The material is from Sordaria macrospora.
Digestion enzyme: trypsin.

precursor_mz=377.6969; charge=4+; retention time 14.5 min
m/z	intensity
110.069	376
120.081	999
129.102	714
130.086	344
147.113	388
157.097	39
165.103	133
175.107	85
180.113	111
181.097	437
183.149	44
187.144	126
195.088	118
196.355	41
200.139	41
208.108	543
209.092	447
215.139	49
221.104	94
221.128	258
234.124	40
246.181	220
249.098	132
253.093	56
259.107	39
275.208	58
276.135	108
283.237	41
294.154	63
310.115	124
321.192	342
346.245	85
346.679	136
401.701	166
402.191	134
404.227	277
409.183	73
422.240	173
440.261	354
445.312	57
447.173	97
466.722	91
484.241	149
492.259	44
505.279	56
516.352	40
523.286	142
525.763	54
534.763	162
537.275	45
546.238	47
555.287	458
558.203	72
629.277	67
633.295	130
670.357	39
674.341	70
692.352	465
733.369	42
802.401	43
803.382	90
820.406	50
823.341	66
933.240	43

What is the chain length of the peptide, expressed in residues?
It has 13 residues.

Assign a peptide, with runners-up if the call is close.
QPLTTFQHDGHVK
Probability: 99%
Close rivals: none

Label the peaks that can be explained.
147.113 -> y1, 246.181 -> y2, 440.261 -> y4, 555.287 -> y5, 692.352 -> y6, 346.679 -> y6++, 820.406 -> y7, 484.241 -> y8++, 534.763 -> b9++, 129.102 -> y1-H2O, 130.086 -> y1-NH3, 537.275 -> y5-H2O, 674.341 -> y6-H2O, 802.401 -> y7-H2O, 803.382 -> y7-NH3, 401.701 -> y7-H2O++, 402.191 -> y7-NH3++, 208.108 -> b2-H2O, 209.092 -> b2-NH3, 321.192 -> b3-H2O, 422.240 -> b4-H2O, 523.286 -> b5-H2O, 670.357 -> b6-H2O, 525.763 -> b9-H2O++, 187.144 -> internal LT-CO, 195.088 -> internal GH, 215.139 -> internal LT, 253.093 -> internal HD, 276.135 -> internal FQ, 294.154 -> internal GHV, 310.115 -> internal HDG, 409.183 -> internal DGHV, 447.173 -> internal HDGH, 110.069 -> immonium H, 120.081 -> immonium F

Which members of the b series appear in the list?
b9.